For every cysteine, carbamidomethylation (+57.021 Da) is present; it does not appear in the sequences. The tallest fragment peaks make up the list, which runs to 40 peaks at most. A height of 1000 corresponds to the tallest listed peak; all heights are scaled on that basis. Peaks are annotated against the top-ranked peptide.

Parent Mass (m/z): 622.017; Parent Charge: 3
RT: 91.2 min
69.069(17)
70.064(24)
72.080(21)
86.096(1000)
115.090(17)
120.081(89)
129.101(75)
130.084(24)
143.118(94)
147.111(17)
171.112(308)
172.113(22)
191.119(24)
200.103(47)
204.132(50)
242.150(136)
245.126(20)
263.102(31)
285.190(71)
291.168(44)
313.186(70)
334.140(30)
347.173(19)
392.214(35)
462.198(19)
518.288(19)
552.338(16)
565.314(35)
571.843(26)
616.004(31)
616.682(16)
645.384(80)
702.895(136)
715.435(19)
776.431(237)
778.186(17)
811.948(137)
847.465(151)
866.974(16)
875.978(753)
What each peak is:
70.064  P immonium
86.096  L/I immonium
120.081  F immonium
129.101  y_1-H2O
130.084  y_1-NH3
143.118  a_2
147.111  y_1
171.112  b_2
172.113  b_2 iso1
200.103  int. GAA
204.132  y_2
242.150  b_3
263.102  int. FD
285.190  a_4
291.168  y_3
313.186  b_4
334.140  int. AFD
347.173  int. GAAF
392.214  y_4
565.314  y_16+++
571.843  y_11++
616.004  precursor-H2O+++
645.384  y_12++
702.895  y_13++
715.435  y_7
776.431  y_14++
811.948  y_15++
847.465  y_16++
866.974  y_17-H2O++
875.978  y_17++
Candidate: IGAAFDFGTLRPILTSGK - 99%
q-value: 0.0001 | Protein: DUF4013 domain-containing protein (HFX_2876, I3R8I6) | Precursor neutral mass: 1863.029 Da | Order not shown by the fragments: G8-R11, P12-L14

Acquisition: Material from Haloferax mediterranei ATCC 33500 was analysed. Conditions of this sample: strain: R-4 (ATCC 33500); material: membrane fraction (detergent micelles); genotype: wild type; treatment: anaerobic with 50 mM nitrate (denitrifying); time: 6 days anaerobic incubation; medium: 20% salt water with 0.5% yeast extract; extract: Triton X-100 solubilised membrane proteins; method: reversed-phase peptide LC, positive ESI QTOF, Auto MS/MS. The protease here was trypsin. Fragmentation method: CID.